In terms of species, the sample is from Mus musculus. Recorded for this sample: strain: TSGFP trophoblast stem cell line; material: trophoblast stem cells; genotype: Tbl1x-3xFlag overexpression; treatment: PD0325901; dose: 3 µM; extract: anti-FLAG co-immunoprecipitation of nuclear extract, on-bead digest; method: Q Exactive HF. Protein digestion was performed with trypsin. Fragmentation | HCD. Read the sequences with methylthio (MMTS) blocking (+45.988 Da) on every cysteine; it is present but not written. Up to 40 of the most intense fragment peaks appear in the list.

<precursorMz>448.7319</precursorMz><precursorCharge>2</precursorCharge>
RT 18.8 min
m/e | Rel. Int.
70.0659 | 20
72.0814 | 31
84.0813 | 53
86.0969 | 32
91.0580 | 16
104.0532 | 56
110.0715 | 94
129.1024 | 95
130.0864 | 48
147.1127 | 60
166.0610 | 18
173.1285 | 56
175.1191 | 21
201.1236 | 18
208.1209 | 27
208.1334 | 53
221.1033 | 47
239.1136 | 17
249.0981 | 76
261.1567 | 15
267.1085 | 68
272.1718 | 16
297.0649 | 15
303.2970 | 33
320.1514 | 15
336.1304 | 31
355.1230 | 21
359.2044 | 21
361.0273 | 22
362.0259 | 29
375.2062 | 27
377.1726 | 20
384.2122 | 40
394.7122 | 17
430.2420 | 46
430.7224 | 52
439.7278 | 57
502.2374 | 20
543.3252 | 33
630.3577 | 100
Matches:
1. EHSLASPR (prob. 0.99)
Chemical formula: C37H61N13O13; Calculated monoisotopic mass: 895.4512 Da; Share of listed intensity explained: 50%; Bond coverage: 7 of 7; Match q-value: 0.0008; Precursor neutral mass: 895.449 Da; Order not fixed by the main ion series: none
Fragment annotation: imm. P = 70.07 | imm. L/I = 86.10 | imm. H = 110.07 | internal SL-CO = 173.13 | y1 = 175.12 | internal SL = 201.12 | a2 = 239.11 | b2-H2O = 249.10 | b2 = 267.11 | y2 = 272.17 | b3-H2O = 336.13 | y3 = 359.20 | y7-H2O++ = 375.21 | y7++ = 384.21 | y4 = 430.24 | parent-H2O++ = 439.73 | y5 = 543.33 | y6 = 630.36